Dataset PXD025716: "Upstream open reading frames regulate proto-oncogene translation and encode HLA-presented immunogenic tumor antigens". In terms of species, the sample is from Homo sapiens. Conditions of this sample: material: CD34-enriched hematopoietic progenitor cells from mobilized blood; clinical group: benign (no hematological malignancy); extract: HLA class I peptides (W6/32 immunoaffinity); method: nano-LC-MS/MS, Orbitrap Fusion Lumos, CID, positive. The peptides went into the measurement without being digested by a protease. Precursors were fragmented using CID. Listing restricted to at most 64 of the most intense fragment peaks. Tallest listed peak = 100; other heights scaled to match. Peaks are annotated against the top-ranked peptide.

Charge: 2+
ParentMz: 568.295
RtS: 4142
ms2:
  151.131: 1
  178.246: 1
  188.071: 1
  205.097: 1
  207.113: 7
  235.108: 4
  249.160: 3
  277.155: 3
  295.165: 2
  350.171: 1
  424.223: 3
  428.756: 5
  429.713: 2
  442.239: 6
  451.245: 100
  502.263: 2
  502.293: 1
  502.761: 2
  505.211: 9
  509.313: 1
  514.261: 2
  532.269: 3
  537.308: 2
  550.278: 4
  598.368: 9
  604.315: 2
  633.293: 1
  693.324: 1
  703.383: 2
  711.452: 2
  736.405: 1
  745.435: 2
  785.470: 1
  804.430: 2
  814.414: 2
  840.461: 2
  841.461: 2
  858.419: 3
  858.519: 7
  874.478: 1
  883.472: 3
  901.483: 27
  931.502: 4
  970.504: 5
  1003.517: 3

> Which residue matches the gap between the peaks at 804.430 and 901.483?
The spacing comes out at 97.053. That corresponds to proline (P), residue mass 97.053.

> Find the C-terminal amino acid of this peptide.
Phenylalanine, written F.

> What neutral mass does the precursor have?
1134.575 Da, i.e. (m/z − 1.00728) × 2.

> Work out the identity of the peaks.
y4+: 604.315
y5+ +V: 703.383
y6+ +T: 804.430
y7+ +P: 901.483
y7++: 451.245
b2+ +AY: 235.108
b8+: 970.504
y7-H2O+: 883.472
y7-H2O++: 442.239
b5-H2O+: 514.261
a2+: 207.113
internal-PTVKFY: 736.405

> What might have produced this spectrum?
AYPTVKFYF, near certain, 99%
Probably co-isolated: IYFIPRNVI [z=2] - b2+ 277.155, b3+ 424.223, b4+ 537.308, y5+ 598.368, y6+ 711.452, y7+ 858.519